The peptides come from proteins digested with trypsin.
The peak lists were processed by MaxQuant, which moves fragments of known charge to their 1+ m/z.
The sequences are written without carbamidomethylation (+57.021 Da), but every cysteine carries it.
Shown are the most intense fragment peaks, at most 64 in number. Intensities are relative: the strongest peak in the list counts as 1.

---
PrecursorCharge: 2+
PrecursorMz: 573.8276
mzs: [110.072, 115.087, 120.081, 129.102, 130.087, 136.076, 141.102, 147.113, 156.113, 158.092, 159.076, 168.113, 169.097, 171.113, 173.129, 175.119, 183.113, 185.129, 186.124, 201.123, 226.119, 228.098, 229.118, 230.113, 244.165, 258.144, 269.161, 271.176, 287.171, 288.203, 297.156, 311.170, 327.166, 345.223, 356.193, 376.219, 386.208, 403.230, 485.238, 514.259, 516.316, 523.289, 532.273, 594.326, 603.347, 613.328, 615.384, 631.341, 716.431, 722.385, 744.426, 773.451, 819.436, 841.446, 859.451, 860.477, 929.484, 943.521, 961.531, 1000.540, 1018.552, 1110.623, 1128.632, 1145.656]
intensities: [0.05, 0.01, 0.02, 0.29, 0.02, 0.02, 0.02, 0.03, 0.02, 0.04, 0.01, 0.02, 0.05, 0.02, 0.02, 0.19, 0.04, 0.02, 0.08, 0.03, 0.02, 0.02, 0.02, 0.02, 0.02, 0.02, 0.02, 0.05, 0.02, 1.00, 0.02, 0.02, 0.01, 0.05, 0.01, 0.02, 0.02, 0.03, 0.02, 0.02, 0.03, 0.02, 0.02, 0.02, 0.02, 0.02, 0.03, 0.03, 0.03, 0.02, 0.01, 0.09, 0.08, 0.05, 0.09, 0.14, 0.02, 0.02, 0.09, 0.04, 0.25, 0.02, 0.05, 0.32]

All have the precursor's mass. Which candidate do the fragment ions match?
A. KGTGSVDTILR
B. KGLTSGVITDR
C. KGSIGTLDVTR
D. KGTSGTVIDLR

Option D, KGTSGTVIDLR. Matching the b and y ions to the spectrum gives 9 for A, 5 for B, 5 for C and 16 for D.

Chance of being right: 99%
Ion assignments: 158.092 (y1-NH3), 159.076 (int(GT)), 168.113 (b2-H2O), 169.097 (b2-NH3), 173.129 (int(TV-CO)), 175.119 (y1), 183.113 (int(TV-H2O)), 186.124 (b2), 201.123 (int(TV)), 229.118 (int(ID)), 258.144 (int(GTV)), 269.161 (b3-H2O), 271.176 (y2-NH3), 287.171 (b3), 288.203 (y2), 356.193 (b4-H2O), 386.208 (y3-NH3), 403.230 (y3), 514.259 (b6-H2O), 516.316 (y4), 532.273 (b6), 603.347 (a7), 613.328 (b7-H2O), 615.384 (y5), 631.341 (b7), 716.431 (y6), 744.426 (b8), 773.451 (y7), 841.446 (b9-H2O), 859.451 (b9), 860.477 (y8), 943.521 (y9-H2O), 961.531 (y9), 1000.540 (y10-H2O), 1018.552 (y10)